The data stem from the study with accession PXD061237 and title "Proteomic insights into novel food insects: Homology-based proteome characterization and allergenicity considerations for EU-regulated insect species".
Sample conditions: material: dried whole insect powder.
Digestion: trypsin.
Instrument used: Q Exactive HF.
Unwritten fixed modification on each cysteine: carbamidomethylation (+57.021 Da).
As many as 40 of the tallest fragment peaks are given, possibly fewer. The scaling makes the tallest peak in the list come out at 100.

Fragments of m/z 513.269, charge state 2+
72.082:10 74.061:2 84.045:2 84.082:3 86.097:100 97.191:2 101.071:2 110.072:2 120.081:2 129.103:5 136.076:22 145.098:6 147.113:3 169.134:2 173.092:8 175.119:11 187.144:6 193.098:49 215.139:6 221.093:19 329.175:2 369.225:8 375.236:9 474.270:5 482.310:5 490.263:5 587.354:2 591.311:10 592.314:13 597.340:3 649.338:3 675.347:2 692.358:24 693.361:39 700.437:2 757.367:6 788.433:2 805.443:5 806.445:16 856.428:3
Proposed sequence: GYITTDTVR, probability 99%
PTMs: none; Calculated monoisotopic mass: 1024.5189 Da; Matched intensity: 65%; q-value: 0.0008; Protein match: TnC2 (TpnC2, A0A7D5K6Z8); Location: 25-33; Residues the ladder does not order: G1-Y2, T7-V8
Assignments: 175.12 is y_1 | 375.24 is y_3 | 490.26 is y_4 | 591.31 is y_5 | 692.36 is y_6 | 805.44 is y_7 | 221.09 is b_2 | 193.10 is a_2 | 187.14 is int IT-CO | 215.14 is int IT | 72.08 is Imm-V | 74.06 is Imm-T | 86.10 is Imm-L/I | 136.08 is Imm-Y